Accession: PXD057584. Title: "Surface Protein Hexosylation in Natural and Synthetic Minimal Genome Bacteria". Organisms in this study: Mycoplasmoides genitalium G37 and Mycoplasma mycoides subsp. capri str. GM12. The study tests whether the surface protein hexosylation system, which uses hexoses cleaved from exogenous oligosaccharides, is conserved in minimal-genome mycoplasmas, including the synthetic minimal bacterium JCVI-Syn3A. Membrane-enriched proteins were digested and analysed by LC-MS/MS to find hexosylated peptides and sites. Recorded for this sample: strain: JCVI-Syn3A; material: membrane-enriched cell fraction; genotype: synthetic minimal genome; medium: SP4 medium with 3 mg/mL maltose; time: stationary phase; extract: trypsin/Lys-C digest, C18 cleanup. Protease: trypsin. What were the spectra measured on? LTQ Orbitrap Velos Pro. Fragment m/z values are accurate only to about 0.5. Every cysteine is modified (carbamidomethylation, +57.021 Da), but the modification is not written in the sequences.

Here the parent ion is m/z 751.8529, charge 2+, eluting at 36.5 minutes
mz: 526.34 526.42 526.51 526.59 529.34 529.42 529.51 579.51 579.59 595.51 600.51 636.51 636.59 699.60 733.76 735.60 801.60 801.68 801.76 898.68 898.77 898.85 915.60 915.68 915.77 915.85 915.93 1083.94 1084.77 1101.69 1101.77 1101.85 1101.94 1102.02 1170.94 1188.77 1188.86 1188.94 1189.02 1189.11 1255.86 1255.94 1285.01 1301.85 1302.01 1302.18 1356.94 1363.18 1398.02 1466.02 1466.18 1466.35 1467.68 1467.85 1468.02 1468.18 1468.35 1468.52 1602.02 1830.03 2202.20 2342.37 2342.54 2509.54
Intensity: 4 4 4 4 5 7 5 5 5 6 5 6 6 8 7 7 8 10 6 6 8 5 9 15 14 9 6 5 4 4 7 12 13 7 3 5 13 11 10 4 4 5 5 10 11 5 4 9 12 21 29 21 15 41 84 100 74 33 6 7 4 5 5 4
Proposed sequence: SNLSWNSTNNHTK
Certainty: fairly confident
Formula: C62H95N21O23
Theoretical neutral mass: 1501.6910 Da
Error: +0.2 ppm
Share of listed intensity explained: 13%
Bonds covered: 7 of 12
Peak annotations: 801.68 -> y7; 915.68 -> y8; 1101.94 -> y9; 1188.86 -> y10; 1302.01 -> y11; 1255.94 -> b11; 1356.94 -> b12; 898.77 -> y8-NH3; 1083.94 -> y9-H2O; 1170.94 -> y10-H2O; 1285.01 -> y11-NH3; 1398.02 -> y12-H2O